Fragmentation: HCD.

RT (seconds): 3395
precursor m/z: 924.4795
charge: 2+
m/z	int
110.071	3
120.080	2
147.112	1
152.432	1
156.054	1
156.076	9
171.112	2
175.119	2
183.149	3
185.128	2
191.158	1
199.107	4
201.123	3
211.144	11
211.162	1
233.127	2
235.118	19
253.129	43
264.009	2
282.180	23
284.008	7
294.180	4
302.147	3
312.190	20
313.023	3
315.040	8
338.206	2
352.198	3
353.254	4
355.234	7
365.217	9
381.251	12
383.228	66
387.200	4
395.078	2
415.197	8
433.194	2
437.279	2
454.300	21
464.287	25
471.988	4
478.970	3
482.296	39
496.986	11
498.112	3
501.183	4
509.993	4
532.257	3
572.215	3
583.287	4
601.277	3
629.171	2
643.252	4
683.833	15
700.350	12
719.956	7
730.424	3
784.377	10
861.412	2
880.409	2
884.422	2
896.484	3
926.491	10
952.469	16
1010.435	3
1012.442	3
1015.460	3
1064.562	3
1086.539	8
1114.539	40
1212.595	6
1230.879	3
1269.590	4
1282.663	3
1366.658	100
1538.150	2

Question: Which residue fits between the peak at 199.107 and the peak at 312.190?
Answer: The gap amounts to 113.083; the matching residue is leucine or isoleucine (L/I) at residue mass 113.084.

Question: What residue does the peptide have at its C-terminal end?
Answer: Histidine [H].

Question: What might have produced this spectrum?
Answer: TPLAVPGPYPAPFGMVPH
Match probability: 0.99

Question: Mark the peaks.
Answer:
imm H	110.07
imm F	120.08
y1	156.08
a2	171.11
internal-PL-CO	183.15
internal-LA	185.13
b2	199.11
internal-PL	211.14
y2-H2O	235.12
y2	253.13
internal-PLA	282.18
b3-H2O	294.18
internal-PFG	302.15
b3	312.19
y3	352.20
a4	355.23
b4-H2O	365.22
internal-PLAV	381.25
b4	383.23
internal-PGPY	415.20
a5	454.30
b5-H2O	464.29
b5	482.30
internal-PFGMV	532.26
internal-PGPYPA	583.29
internal-PAPFGM	601.28
y13 2+	683.83
y7	784.38
b9	896.48
y9	952.47
y11	1212.60
y13	1366.66

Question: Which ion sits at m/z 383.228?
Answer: m/z 383.228 = b4; the first 4 residues (TPLA), charge 1+.